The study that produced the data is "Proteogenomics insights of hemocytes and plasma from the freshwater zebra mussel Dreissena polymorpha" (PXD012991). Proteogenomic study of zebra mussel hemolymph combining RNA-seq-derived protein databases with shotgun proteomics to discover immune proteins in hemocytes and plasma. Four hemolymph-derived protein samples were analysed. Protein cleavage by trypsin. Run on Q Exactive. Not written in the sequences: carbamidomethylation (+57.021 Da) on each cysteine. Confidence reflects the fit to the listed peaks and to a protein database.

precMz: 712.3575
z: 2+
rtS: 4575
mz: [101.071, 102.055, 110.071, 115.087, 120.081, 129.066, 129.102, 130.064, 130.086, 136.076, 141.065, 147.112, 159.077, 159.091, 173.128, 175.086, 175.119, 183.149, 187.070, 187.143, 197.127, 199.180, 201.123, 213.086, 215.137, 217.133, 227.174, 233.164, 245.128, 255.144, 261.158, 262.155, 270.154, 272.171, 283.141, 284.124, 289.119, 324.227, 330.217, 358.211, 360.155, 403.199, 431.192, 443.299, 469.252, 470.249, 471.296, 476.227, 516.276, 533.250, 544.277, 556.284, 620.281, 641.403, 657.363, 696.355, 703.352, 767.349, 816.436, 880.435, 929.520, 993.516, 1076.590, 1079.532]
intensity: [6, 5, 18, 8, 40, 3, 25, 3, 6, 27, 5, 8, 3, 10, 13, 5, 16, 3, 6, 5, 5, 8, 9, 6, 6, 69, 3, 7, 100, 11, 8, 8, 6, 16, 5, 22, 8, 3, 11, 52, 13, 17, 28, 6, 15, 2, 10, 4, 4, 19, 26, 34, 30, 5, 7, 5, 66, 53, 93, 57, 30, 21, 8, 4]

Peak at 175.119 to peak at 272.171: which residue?
Gap of 97.052 observed, consistent with residue mass 97.053 for proline (P).

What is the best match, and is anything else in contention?
ADPFIIFSGGM[+15.9949]PR - 99%

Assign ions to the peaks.
120.081 F immonium; 159.077 a2; 175.119 y1; 187.070 b2; 255.144 y2-NH3; 272.171 y2; 284.124 b3; 358.211 int(PFI); 360.155 int(DPF); 403.199 a4; 431.192 b4; 469.252 y5-CH4SO; 471.296 int(PFII); 476.227 y4; 533.250 y5; 544.277 b5; 556.284 y6-CH4SO; 620.281 y6; 657.363 b6; 703.352 parent-H2O²⁺; 767.349 y7; 816.436 y8-CH4SO; 880.435 y8; 929.520 y9-CH4SO; 993.516 y9; 1076.590 y10-CH4SO

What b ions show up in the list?
b2, b3, b4, b5 and b6.

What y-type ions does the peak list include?
y1, y2, y4, y5, y6, y7, y8 and y9.